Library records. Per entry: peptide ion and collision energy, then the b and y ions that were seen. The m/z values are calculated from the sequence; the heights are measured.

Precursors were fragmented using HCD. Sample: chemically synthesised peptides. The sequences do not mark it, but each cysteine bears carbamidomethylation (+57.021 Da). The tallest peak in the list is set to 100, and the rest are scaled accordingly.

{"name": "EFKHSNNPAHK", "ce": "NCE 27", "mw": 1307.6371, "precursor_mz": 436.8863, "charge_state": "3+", "masses": [452.262, 581.773, 147.113, 452.723, 566.305, 226.634, 284.172, 516.770, 590.305, 355.209, 384.193], "heights": [100, 65, 44, 28, 27, 26, 24, 23, 13, 12, 10], "assignment": ["y4", "b10 2+", "y1", "y8 2+", "y5", "y4 2+", "y2", "y9 2+", "y10 2+", "y3", "y7 2+"]}

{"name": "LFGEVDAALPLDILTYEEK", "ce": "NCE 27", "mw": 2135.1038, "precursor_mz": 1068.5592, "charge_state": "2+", "masses": [1220.641, 1333.725, 803.393, 447.224, 1404.762, 916.477, 1590.826, 669.309, 261.160, 782.393, 568.261, 1475.799, 546.292, 732.356, 318.181, 661.319, 405.198, 895.477, 1689.895, 1010.504, 276.155, 1123.588, 845.451, 147.113, 1875.959, 1013.530, 610.824, 1354.725, 667.366, 1241.641, 1467.809, 938.483], "heights": [100, 27, 24, 21, 18, 16, 15, 13, 12, 9, 9, 9, 9, 8, 8, 7, 7, 5, 4, 4, 4, 2, 2, 1, 1, 1, 1, 1, 1, 1, 1, 1], "assignment": ["y10", "y11", "b8", "b4", "y12", "b9", "y14", "y5", "b2", "y6", "y4", "y13", "b5", "b7", "b3", "b6", "y3", "y7", "y15", "y8", "y2", "y9", "y15 2+", "y1", "y17", "b10", "y10 2+", "b13", "y11 2+", "b12", "b14", "y17 2+"]}

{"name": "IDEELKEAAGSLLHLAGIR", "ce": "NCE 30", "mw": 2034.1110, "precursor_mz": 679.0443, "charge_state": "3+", "masses": [666.405, 333.706, 718.423, 529.346, 416.262, 654.375, 774.965, 779.489, 175.119, 753.894, 390.248, 345.224, 487.203, 554.335, 810.436, 589.854, 518.817, 1256.637, 1369.721, 600.288, 358.161, 572.280, 1143.553, 845.954, 928.462, 229.118], "heights": [100, 94, 78, 64, 59, 53, 39, 35, 31, 29, 25, 24, 22, 21, 21, 20, 17, 14, 14, 12, 11, 11, 11, 10, 9, 7], "assignment": ["y6", "y6 2+", "y14 2+", "y5", "y4", "y13 2+", "y15 2+", "y7", "y1", "b14 2+", "y7 2+", "y3", "b4", "y11 2+", "b15 2+", "y12 2+", "y10 2+", "b12", "b13", "b5", "b3", "b11 2+", "b11", "b16 2+", "b8", "b2"]}

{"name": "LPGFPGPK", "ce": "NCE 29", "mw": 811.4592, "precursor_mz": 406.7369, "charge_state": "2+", "masses": [350.195, 602.330, 699.382, 398.240, 211.144, 147.113, 545.308, 244.166, 301.187, 666.361], "heights": [100, 32, 25, 16, 6, 5, 4, 3, 2, 2], "assignment": ["y7 2+", "y6", "y7", "y4", "b2", "y1", "y5", "y2", "y3", "b7"]}

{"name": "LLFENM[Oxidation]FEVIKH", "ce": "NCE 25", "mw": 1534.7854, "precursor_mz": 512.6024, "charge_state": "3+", "masses": [655.316, 227.175, 711.858, 156.077, 581.782, 517.260, 284.172, 496.324, 625.367, 397.256, 1033.514, 772.435, 374.244, 460.239, 617.329, 386.721, 764.365, 503.286, 1139.544, 911.433, 1162.556, 919.471, 248.666], "heights": [100, 18, 17, 11, 10, 7, 3, 2, 2, 2, 1, 1, 1, 1, 1, 1, 1, 1, 1, 1, 1, 1, 1], "assignment": ["y10 2+", "b2", "y11 2+", "y1", "y9 2+", "y8 2+", "y2", "y4", "y5", "y3", "y8", "y6", "b3", "y7 2+", "b5", "y6 2+", "b6", "b4", "b9", "b7", "y9", "y7", "y4 2+"]}

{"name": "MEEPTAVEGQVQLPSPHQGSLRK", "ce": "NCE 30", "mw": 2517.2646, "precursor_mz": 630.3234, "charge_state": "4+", "masses": [553.807, 610.349, 723.912, 659.271, 674.378, 758.339, 461.764, 816.452, 1106.607, 261.090, 880.974, 390.133, 505.281, 1072.462, 922.522, 560.352, 688.410, 710.387, 887.382, 787.942, 413.238, 147.113, 1009.554, 930.508, 369.540, 588.233, 1219.691, 1171.530, 825.469, 482.944], "heights": [100, 36, 31, 29, 29, 27, 22, 22, 21, 14, 14, 12, 10, 8, 7, 6, 6, 5, 5, 5, 4, 4, 3, 3, 3, 3, 2, 2, 2, 1], "assignment": ["y10 2+", "y11 2+", "y13 2+", "b6", "y12 2+", "b7", "y8 2+", "y15 2+", "y10", "b2", "y16 2+", "b3", "y9 2+", "b10", "y8", "y5", "y6", "y20 3+", "b8", "y14 2+", "y7 2+", "y1", "y9", "y17 2+", "y10 3+", "b5", "y11", "b11", "y7", "y13 3+"]}

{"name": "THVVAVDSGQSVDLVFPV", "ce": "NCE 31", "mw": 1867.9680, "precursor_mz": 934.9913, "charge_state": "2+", "masses": [215.139, 362.207, 607.356, 1295.623, 648.315, 508.288, 1507.775, 338.182, 1408.707, 722.383, 994.495, 239.114, 437.251, 541.267, 1654.844, 1081.527, 809.415, 704.857, 1180.596, 866.437, 497.751, 590.801, 754.391, 118.086, 433.722], "heights": [100, 24, 15, 13, 12, 12, 10, 10, 9, 8, 8, 7, 7, 5, 5, 4, 4, 2, 2, 2, 2, 1, 1, 1, 1], "assignment": ["y2", "y3", "b6", "b13", "b13 2+", "b5", "b15", "b3", "b14", "b7", "b10", "b2", "b4", "b11 2+", "b16", "b11", "b8", "b14 2+", "b12", "b9", "b10 2+", "b12 2+", "b15 2+", "y1", "b9 2+"]}

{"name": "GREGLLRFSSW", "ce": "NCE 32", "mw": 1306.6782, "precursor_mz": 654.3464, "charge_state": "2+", "masses": [1094.563, 965.520, 205.097, 292.129, 391.735, 552.301, 795.415, 626.362, 214.130, 908.499, 682.331, 513.278, 343.172, 508.785, 625.836, 465.269, 379.161], "heights": [100, 95, 88, 71, 60, 48, 41, 32, 30, 25, 22, 22, 20, 17, 11, 10, 7], "assignment": ["y9", "y8", "y1", "y2", "b7 2+", "b10 2+", "y6", "b6", "b2", "y7", "y5", "b5", "b3", "b9 2+", "y10 2+", "b8 2+", "y3"]}

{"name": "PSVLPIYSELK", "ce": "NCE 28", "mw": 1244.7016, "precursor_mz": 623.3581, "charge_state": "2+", "masses": [849.472, 284.160, 397.245, 962.556, 185.092, 1148.656, 1061.624, 260.197, 425.239, 639.335, 476.271, 752.419, 147.113, 986.519, 481.781, 494.297, 607.381, 389.239, 770.445, 1099.603], "heights": [100, 59, 34, 22, 20, 14, 14, 5, 4, 4, 3, 3, 3, 2, 2, 2, 1, 1, 1, 1], "assignment": ["y7", "b3", "b4", "y8", "b2", "y10", "y9", "y2", "y7 2+", "y5", "y4", "y6", "y1", "b9", "y8 2+", "b5", "b6", "y3", "b7", "b10"]}

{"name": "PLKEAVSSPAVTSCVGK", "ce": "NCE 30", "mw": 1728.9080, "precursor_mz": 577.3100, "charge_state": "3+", "masses": [651.313, 459.739, 750.381, 821.419, 918.471, 812.451, 550.265, 980.541, 638.387, 490.774, 204.134, 725.419, 463.233, 406.729, 503.255, 455.256, 147.113, 303.203, 539.319, 211.144, 339.239, 760.393, 468.282, 1092.535, 540.308, 375.694, 326.160, 1005.503, 319.697, 363.213], "heights": [100, 100, 69, 43, 43, 34, 32, 17, 17, 16, 14, 12, 12, 11, 11, 9, 8, 8, 8, 7, 7, 6, 6, 4, 4, 4, 4, 4, 3, 2], "assignment": ["y6", "y9 2+", "y7", "y8", "y9", "b8", "y5", "b10", "b6", "b10 2+", "y2", "b7", "y4", "b8 2+", "y10 2+", "b9 2+", "y1", "y3", "b5", "b2", "b3", "y15 2+", "b4", "y11", "b11 2+", "y7 2+", "y6 2+", "y10", "b6 2+", "b7 2+"]}

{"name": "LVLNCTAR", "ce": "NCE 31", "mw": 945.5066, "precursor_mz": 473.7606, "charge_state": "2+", "masses": [734.361, 621.277, 213.160, 833.430, 507.234, 175.119, 347.204, 246.156, 367.684, 326.244, 311.142], "heights": [100, 40, 28, 14, 14, 7, 4, 3, 2, 1, 1], "assignment": ["y6", "y5", "b2", "y7", "y4", "y1", "y3", "y2", "y6 2+", "b3", "y5 2+"]}

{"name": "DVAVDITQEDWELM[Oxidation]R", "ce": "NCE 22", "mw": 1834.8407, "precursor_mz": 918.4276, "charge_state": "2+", "masses": [1223.536, 286.140, 1451.647, 1122.488, 613.319, 994.430, 385.208, 500.235, 865.387, 564.281, 811.380, 1336.620, 775.861, 435.238, 714.367, 215.103, 750.360, 322.154, 971.468, 175.119, 1272.574, 1550.716, 842.425, 1086.495, 1401.617, 726.327, 1661.736, 1621.753, 612.272, 1514.701, 668.814], "heights": [100, 90, 80, 46, 44, 43, 38, 37, 32, 29, 28, 24, 24, 23, 21, 20, 17, 15, 12, 11, 11, 10, 9, 9, 7, 6, 4, 3, 3, 3, 3], "assignment": ["y9", "b3", "y11", "y8", "b6", "y7", "b4", "b5", "y6", "y4", "y13 2+", "y10", "y12 2+", "y3", "b7", "b2", "y5", "y2", "b9", "y1", "b11", "y12", "b8", "b10", "b12", "y11 2+", "b14", "y13", "y9 2+", "b13", "y10 2+"]}

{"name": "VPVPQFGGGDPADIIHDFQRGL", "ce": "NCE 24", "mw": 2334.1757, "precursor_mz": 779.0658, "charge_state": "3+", "masses": [1020.500, 691.365, 954.468, 197.128, 872.437, 907.945, 735.378, 132.102, 296.197, 834.410, 1237.585, 985.521, 549.806, 1070.035, 436.722, 493.264, 620.352], "heights": [100, 85, 48, 38, 34, 33, 28, 27, 25, 22, 22, 19, 18, 18, 14, 13, 10], "assignment": ["y19 2+", "y12 2+", "b10", "b2", "y7", "y17 2+", "y6", "y1", "b3", "y16 2+", "b13", "y8", "y9 2+", "y20 2+", "y7 2+", "y8 2+", "y5"]}

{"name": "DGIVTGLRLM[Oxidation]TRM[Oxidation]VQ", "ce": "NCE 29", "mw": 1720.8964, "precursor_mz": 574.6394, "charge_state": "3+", "masses": [718.889, 669.355, 286.140, 618.831, 173.056, 385.208, 775.431, 147.076, 590.320, 533.778, 486.256, 803.942, 543.277, 246.145, 650.329, 788.421], "heights": [100, 78, 29, 25, 4, 3, 2, 2, 2, 2, 1, 1, 1, 1, 1, 1], "assignment": ["y12 2+", "y11 2+", "b3", "y10 2+", "b2", "b4", "y13 2+", "y1", "y9 2+", "y8 2+", "b5", "y14 2+", "b6", "y2", "y5", "b14 2+"]}